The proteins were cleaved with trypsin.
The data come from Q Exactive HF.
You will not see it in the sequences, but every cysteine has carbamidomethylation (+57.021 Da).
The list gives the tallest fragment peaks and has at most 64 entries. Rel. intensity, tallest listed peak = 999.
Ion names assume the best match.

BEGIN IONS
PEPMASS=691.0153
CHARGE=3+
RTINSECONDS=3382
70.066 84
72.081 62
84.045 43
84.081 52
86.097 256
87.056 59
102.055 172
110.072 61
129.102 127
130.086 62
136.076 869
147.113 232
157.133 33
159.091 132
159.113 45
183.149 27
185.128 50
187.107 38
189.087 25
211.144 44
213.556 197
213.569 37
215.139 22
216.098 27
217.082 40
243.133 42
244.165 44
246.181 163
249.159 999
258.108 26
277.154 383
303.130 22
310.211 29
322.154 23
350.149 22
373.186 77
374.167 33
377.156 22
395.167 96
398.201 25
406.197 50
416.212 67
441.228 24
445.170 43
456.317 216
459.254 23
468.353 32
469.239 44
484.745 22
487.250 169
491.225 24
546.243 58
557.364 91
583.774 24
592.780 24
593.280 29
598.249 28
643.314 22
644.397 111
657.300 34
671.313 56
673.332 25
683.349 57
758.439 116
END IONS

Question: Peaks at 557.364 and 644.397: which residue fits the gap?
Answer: The interval measures 87.033 and matches serine (S), residue mass 87.032.

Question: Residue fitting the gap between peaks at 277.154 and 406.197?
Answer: The residue mass of glutamate (E) is 129.043, which matches the gap of 129.043.

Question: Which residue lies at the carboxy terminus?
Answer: K, that is, lysine.

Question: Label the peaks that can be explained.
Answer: 147.113 -> y1 +K, 246.181 -> y2 +V, 456.317 -> y4 +PI, 557.364 -> y5 +T, 644.397 -> y6 +S, 758.439 -> y7 +N, 277.154 -> b2 +YL, 406.197 -> b3 +E, 671.313 -> b5 +QH, 441.228 -> b7++ +PL, 484.745 -> b8++ +S, 592.780 -> b10++ +SE, 657.300 -> b11++ +E, 129.102 -> y1-H2O, 130.086 -> y1-NH3, 583.774 -> b10-H2O++, 249.159 -> a2, 643.314 -> a5, 183.149 -> internal PL-CO, 189.087 -> internal ST, 211.144 -> internal PL, 215.139 -> internal LE-CO, 217.082 -> internal SE, 243.133 -> internal LE, 258.108 -> internal EQ, 303.130 -> internal NST, 310.211 -> internal PIV, 377.156 -> internal EQH-H2O, 395.167 -> internal EQH, 70.066 -> immonium P, 72.081 -> immonium V, 84.045 -> immonium E-H2O, 84.081 -> immonium K-NH3, 86.097 -> immonium L/I, 87.056 -> immonium N, 102.055 -> immonium E, 110.072 -> immonium H, 136.076 -> immonium Y, 593.280 -> b10++ isotope

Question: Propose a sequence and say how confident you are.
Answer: YLEQHPLSSEENSTPIVK
Estimated confidence: very high
Next best: n/a

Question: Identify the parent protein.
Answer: CN hydrolase domain-containing protein (CNAG_06067, J9VY02), residues 140 to 157.

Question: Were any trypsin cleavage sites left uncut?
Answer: There are none.

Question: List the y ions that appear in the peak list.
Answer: y1, y2, y4, y5, y6 and y7.

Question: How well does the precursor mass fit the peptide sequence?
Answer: The mass error is -1.4 ppm, as the calculated m/z is 691.0163.